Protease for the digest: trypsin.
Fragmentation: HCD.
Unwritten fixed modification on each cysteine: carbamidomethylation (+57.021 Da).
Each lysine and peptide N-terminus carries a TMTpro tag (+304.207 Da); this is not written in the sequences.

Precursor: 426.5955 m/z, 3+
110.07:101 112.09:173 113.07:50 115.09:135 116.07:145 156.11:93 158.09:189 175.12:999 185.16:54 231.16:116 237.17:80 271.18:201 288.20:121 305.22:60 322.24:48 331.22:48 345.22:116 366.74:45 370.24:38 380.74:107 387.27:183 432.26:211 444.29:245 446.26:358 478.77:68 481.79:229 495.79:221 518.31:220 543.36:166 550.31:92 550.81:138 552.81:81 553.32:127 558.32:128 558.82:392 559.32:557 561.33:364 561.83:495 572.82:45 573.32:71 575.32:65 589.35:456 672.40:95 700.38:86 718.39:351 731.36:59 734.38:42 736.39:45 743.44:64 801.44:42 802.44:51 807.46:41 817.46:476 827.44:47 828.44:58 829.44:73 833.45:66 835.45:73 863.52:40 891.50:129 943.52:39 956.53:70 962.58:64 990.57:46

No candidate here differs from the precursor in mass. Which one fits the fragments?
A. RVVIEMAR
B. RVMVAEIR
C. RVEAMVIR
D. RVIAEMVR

RVEAMVIR (C). The matched b and y ions number 4 for A, 7 for B, 14 for C and 4 for D.

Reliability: confident
Peaks accounted for:
175.12	y1
817.46	y7
589.35	y5
446.26	b5++
718.39	y6
495.79	b6++
518.31	y4
271.18	y2-NH3
158.09	y1-NH3
387.27	y3
112.09	Imm-R-NH3
543.36	b2-NH3
891.50	b5
288.20	y2
231.16	b1++
345.22	b3++
380.74	b4++
672.40	b3-NH3
700.38	y6-H2O
743.44	b4-NH3
962.58	a6
305.22	whole tag
990.57	b6
370.24	y3-NH3